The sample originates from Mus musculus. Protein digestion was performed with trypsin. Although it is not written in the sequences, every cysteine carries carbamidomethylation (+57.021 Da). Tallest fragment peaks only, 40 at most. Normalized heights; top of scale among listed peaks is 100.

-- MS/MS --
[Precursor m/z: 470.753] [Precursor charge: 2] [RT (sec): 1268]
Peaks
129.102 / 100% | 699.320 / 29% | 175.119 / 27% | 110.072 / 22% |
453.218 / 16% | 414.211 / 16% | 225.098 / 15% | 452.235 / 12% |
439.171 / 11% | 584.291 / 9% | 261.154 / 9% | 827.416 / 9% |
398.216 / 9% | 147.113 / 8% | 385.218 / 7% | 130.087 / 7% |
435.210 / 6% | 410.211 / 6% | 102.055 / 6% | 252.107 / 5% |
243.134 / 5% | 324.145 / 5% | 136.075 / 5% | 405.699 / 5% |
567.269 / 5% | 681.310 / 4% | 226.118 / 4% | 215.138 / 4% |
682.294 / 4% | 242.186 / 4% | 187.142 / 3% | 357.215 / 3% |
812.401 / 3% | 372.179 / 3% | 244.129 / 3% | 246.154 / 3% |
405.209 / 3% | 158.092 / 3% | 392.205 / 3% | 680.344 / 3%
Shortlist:
  LKDWHNK - 99%
Elemental formula: C43H65N13O11
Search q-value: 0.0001
Source protein: Polypeptide N-acetylgalactosaminyltransferase 10 (Galnt10, Q6P9S7)
Location: 71-77
Species: Mus musculus
Neutral mass: 939.491 Da
Assigned peaks: y1-H2O = 129.102, y5 = 699.320, imm H = 110.072, y6²⁺ = 414.211, DWH internal = 439.171, y4 = 584.291, y2 = 261.154, y6 = 827.416, y3 = 398.216, y1 = 147.113, y1-NH3 = 130.087, y6-NH3²⁺ = 405.699, y4-NH3 = 567.269, y5-H2O = 681.310, y5-NH3 = 682.294, b2 = 242.186, b3 = 357.215, y2-NH3 = 244.129, y6-H2O²⁺ = 405.209, b5 = 680.344